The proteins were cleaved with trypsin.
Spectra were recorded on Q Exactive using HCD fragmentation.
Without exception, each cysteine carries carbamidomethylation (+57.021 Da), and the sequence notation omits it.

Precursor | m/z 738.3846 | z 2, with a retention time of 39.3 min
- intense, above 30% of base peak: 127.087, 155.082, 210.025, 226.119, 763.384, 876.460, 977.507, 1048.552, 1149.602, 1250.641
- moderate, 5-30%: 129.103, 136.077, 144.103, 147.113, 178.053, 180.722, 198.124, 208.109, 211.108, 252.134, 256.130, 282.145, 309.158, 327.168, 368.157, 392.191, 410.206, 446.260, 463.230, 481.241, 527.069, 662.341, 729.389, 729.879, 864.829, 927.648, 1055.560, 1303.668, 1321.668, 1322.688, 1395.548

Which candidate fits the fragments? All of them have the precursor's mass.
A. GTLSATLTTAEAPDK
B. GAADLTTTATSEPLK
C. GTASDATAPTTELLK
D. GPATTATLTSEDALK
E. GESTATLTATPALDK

D, namely GPATTATLTSEDALK.

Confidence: 99%
Identified fragments:
m/z 155.082: b2
m/z 977.507: y9
m/z 1149.602: y11
m/z 1048.552: y10
m/z 127.087: a2
m/z 763.384: y7
m/z 226.119: b3
m/z 876.460: y8
m/z 1250.641: y12
m/z 662.341: y6
m/z 1321.668: y13
m/z 327.168: b4
m/z 309.158: b4-H2O
m/z 446.260: y4
m/z 481.241: b6-H2O
m/z 1303.668: y13-H2O
m/z 410.206: b5-H2O
m/z 147.113: y1
m/z 208.109: b3-H2O
m/z 198.124: a3
m/z 129.103: y1-H2O
m/z 729.879: parent-NH3++
m/z 729.389: parent-H2O++